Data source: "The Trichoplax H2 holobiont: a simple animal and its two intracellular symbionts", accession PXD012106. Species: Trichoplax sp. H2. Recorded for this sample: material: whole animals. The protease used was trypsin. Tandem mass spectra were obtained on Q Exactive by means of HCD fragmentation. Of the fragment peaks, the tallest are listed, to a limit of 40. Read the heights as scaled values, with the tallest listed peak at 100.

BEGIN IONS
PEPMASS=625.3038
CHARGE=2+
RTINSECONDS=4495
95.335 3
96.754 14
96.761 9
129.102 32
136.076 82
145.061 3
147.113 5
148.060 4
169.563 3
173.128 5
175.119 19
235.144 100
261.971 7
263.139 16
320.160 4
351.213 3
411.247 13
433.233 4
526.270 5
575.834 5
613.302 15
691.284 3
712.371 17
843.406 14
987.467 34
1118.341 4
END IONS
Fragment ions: y(1) = 175.119 | y(3) = 411.247 | y(4) = 526.270 | y(5) = 613.302 | y(6) = 712.371 | y(7) = 843.406 | y(9) = 987.467 | b(2) = 263.139 | b(3) = 320.160 | a(2) = 235.144 | int. GS = 145.061 | imm(Y) = 136.076
Assignment: YVGSMVSDVHR
Conf.: high
Monoisotopic mass: 1248.5921 Da
Precursor mass error: +0.8 ppm
Intensity explained: 76%
Cleavages seen: 8 of 10
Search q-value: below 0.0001
Protein: Fructose-1,6-bisphosphatase isozyme 2 (TRIADDRAFT_37385, B3RSK4)